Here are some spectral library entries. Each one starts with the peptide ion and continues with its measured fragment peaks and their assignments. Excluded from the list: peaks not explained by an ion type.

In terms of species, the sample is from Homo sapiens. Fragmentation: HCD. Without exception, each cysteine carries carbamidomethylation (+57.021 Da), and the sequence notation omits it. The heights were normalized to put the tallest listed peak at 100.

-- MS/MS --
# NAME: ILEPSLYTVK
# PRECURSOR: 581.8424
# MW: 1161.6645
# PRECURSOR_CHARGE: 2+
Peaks
129.102 9% [y1-H2O]
130.086 4% [y1-NH3]
147.113 10% [y1]
173.128 6% [internal SL-CO]
185.092 5% [internal PS]
199.180 100% [a2]
201.123 3% [internal SL]
215.139 7% [internal LE-CO]
227.175 53% [b2]
243.134 11% [internal LE]
246.181 7% [y2]
265.118 3% [internal YT]
280.165 11% [internal PSL-H2O]
298.176 11% [internal PSL]
347.229 19% [y3]
356.218 4% [b3]
404.234 11% [y7++]
461.240 7% [internal PSLY]
492.281 3% [y4-H2O]
510.292 23% [y4]
562.287 10% [internal PSLYT]
623.377 10% [y5]
661.355 4% [internal PSLYTV]
692.397 3% [y6-H2O]
710.409 18% [y6]
789.449 4% [y7-H2O]
807.461 62% [y7]
918.490 13% [y8-H2O]
936.502 21% [y8]
1049.588 8% [y9]
Match probability: 0.99

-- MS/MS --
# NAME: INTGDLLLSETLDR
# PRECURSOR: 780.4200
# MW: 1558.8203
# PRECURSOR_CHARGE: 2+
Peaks
175.120 27% [y1]
228.136 37% [b2]
274.107 12% [internal TGD]
329.185 12% [b3]
388.153 10% [internal NTGD]
483.220 15% [b5-H2O]
501.233 14% [b5]
504.282 18% [y4]
596.306 15% [b6-H2O]
597.294 17% [b6-NH3]
710.384 18% [b7-NH3]
720.358 90% [y6]
833.442 100% [y7]
946.528 63% [y8]
1059.615 25% [y9]
1174.648 15% [y10]
1231.664 25% [y11]
1332.707 39% [y12]
Match probability: 0.99

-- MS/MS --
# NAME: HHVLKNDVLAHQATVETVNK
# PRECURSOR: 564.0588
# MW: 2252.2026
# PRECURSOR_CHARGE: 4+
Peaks
110.071 100% [Imm-H]
129.102 94% [y1-H2O]
130.085 10% [y1-NH3]
147.112 17% [y1]
173.127 9% [internal TV-CO]
201.122 6% [internal TV]
209.138 6% [internal HV-CO]
237.133 7% [internal HV]
244.128 10% [y2-NH3]
261.154 26% [y2]
266.123 5% [internal HQ]
275.124 31% [b2]
356.179 15% [b3-H2O]
360.224 6% [y3]
374.191 15% [b3]
414.212 5% [b7-NH3++]
422.233 5% [b11+++]
422.723 9% [b7++]
457.238 5% [internal KNDV]
461.269 10% [y4]
464.918 7% [b12+++]
487.277 12% [b4]
590.310 11% [y5]
632.846 9% [b11++]
655.850 5% [y12++]
689.377 7% [y6]
774.407 7% [b14-NH3++]
782.914 6% [b14++]
790.425 10% [y7]
861.464 12% [y8]
989.517 7% [y9]
Match probability: 0.99